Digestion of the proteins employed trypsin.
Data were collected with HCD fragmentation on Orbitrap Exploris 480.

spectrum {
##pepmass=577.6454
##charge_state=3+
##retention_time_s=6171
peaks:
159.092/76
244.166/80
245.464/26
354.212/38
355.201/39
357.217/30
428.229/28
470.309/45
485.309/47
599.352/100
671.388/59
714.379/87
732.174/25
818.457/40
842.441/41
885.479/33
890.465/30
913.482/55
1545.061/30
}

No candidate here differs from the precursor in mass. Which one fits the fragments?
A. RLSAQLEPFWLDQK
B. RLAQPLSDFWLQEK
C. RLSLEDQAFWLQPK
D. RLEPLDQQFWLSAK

The answer is C. Tally of matched b and y ions: 0 for A, 0 for B, 9 for C and 0 for D.

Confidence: firm, 99%
Fragment assignments:
ion	m/z
Imm-W	159.092
y2	244.166
y3-H2O	354.212
y3-NH3	355.201
internal WLQ	428.229
b4	470.309
y4	485.309
b5	599.352
y5	671.388
b6	714.379
y6	818.457
b7	842.441
a8	885.479
b8	913.482